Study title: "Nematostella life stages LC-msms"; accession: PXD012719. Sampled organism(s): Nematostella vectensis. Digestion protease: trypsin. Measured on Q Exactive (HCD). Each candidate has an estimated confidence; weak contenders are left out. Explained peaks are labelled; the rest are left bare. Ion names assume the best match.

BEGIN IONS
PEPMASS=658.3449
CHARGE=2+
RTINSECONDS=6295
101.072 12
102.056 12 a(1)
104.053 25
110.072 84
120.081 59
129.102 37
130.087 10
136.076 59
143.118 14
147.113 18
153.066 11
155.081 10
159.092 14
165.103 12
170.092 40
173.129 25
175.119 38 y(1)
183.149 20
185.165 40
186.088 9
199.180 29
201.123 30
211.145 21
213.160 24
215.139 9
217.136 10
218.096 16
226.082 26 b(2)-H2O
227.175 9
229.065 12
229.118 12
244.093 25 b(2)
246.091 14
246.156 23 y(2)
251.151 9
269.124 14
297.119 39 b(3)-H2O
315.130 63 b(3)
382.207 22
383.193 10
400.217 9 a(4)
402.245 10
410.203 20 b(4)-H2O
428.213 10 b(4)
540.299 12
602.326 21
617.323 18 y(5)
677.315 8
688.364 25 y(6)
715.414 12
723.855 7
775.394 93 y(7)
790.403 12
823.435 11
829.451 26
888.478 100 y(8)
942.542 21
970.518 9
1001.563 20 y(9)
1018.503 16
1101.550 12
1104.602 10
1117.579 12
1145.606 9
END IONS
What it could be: {"ENAILSAIEEAR": 0.99}
Modified residues: none | Calculated monoisotopic mass: 1314.6779 Da | Precursor error: -2.0 ppm | Intensity explained: 35% | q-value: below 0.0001 | Observed mass: 1314.675 Da